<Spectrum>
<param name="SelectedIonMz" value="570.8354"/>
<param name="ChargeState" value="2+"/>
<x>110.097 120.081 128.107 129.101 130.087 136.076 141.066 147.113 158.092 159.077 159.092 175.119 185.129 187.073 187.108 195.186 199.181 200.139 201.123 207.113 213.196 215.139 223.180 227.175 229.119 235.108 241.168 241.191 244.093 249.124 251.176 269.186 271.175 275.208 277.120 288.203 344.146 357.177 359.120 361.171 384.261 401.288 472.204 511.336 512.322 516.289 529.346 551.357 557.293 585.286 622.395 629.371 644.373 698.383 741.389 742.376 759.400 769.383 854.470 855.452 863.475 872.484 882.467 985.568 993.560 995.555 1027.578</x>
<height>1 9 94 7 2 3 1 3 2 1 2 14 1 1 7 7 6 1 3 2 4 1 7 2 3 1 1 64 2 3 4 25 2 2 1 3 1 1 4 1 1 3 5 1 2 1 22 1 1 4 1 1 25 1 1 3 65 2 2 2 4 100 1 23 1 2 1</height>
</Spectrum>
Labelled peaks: {"y7": 872.48, "a1": 128.11, "y6": 759.40, "a2": 241.19, "y5": 644.37, "b2": 269.19, "y8": 985.57, "y4": 529.35, "y1": 175.12, "int. LI-CO": 199.18, "int. IDDQ": 472.20, "int. DDQ": 359.12, "b2-H2O": 251.18, "y2": 288.20, "int. ID-CO": 201.12, "y3": 401.29, "y6-NH3": 742.38, "int. ID": 229.12, "y7-NH3": 855.45, "int. LI": 227.18, "y2-NH3": 271.18, "y4-NH3": 512.32, "int. DQ": 244.09, "y7-H2O": 854.47, "y1-NH3": 158.09, "y4-H2O": 511.34, "int. DQL": 357.18, "y6-H2O": 741.39, "y3-NH3": 384.26, "int. IDD": 344.15}
Interpretation: [Acetyl]-LLIDDQLLR
Confidence: strong, 85%
PTMs: acetylation on the N-terminus | Monoisotopic mass: 1139.6550 Da | Mass error: +1.1 ppm | Matched intensity: 84% | Cleavages seen: 8 of 8 | Protein match: Laminin subunit alpha-3 (LAMA3, Q16787) | Organism: Homo sapiens | Measured neutral mass: 1139.656 Da | Stretches of unproven order: none

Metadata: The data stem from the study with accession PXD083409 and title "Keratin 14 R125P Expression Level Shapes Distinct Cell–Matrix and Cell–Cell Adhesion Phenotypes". The sample comes from Homo sapiens. Sample details: material: integrin adhesion complexes from keratinocytes; time: 72 h culture; extract: DTBP-crosslinked integrin adhesion complex isolation, in-gel trypsin digestion. Peptides were produced with trypsin as the protease. Which instrument? Q Exactive HF.